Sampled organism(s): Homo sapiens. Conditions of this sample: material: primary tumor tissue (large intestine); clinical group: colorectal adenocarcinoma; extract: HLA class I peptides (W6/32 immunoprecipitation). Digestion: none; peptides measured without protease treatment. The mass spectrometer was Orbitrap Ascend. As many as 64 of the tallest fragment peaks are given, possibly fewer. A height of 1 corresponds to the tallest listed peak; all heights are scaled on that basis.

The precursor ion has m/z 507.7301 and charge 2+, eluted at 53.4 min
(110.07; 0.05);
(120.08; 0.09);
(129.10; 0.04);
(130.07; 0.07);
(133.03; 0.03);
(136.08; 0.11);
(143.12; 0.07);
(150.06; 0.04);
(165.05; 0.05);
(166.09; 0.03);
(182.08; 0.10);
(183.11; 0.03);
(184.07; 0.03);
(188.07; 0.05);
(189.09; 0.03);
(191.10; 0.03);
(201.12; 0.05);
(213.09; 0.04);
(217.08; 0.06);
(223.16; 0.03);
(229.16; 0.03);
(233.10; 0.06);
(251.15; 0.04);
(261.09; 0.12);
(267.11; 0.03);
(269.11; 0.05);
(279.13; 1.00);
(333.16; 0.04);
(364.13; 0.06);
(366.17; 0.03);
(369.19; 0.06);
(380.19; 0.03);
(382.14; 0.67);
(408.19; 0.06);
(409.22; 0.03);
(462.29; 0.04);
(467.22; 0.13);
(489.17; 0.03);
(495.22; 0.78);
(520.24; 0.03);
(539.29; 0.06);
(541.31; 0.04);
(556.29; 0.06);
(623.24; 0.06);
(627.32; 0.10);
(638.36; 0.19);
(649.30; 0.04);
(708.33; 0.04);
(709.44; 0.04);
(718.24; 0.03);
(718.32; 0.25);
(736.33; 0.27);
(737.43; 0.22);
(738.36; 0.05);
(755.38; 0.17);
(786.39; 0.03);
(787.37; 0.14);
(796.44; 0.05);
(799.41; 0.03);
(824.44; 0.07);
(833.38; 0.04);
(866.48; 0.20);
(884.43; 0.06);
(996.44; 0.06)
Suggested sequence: DEHIPGSPY
Probability correct: 99%
Alternatives: n/a
Monoisotopic mass: 1013.4454 Da
Precursor mass error: +0.2 ppm
Intensity explained: 58%
Cleavages seen: 5 of 8
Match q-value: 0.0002
From protein: Filamin-A (FLNA, P21333)
Neutral mass: 1013.446 Da
Order not shown by the fragments: D1-H3, P5-G6
Peak labels:
(110.07; 0.05) immonium H;
(120.08; 0.09) n/a;
(129.10; 0.04) n/a;
(130.07; 0.07) n/a;
(133.03; 0.03) n/a;
(136.08; 0.11) immonium Y;
(143.12; 0.07) n/a;
(150.06; 0.04) n/a;
(165.05; 0.05) n/a;
(166.09; 0.03) n/a;
(182.08; 0.10) y1;
(183.11; 0.03) n/a;
(184.07; 0.03) n/a;
(188.07; 0.05) n/a;
(189.09; 0.03) n/a;
(191.10; 0.03) n/a;
(201.12; 0.05) n/a;
(213.09; 0.04) n/a;
(217.08; 0.06) a2;
(223.16; 0.03) int HI-CO;
(229.16; 0.03) n/a;
(233.10; 0.06) n/a;
(251.15; 0.04) int HI;
(261.09; 0.12) n/a;
(267.11; 0.03) int EH;
(269.11; 0.05) n/a;
(279.13; 1.00) y2;
(333.16; 0.04) n/a;
(364.13; 0.06) b3-H2O;
(366.17; 0.03) y3;
(369.19; 0.06) n/a;
(380.19; 0.03) int EHI;
(382.14; 0.67) b3;
(408.19; 0.06) b8-H2O²⁺;
(409.22; 0.03) n/a;
(462.29; 0.04) n/a;
(467.22; 0.13) a4;
(489.17; 0.03) n/a;
(495.22; 0.78) b4;
(520.24; 0.03) y5;
(539.29; 0.06) n/a;
(541.31; 0.04) n/a;
(556.29; 0.06) n/a;
(623.24; 0.06) n/a;
(627.32; 0.10) n/a;
(638.36; 0.19) n/a;
(649.30; 0.04) b6;
(708.33; 0.04) a7;
(709.44; 0.04) n/a;
(718.24; 0.03) n/a;
(718.32; 0.25) b7-H2O;
(736.33; 0.27) b7;
(737.43; 0.22) n/a;
(738.36; 0.05) n/a;
(755.38; 0.17) n/a;
(786.39; 0.03) n/a;
(787.37; 0.14) n/a;
(796.44; 0.05) n/a;
(799.41; 0.03) n/a;
(824.44; 0.07) n/a;
(833.38; 0.04) b8;
(866.48; 0.20) n/a;
(884.43; 0.06) n/a;
(996.44; 0.06) n/a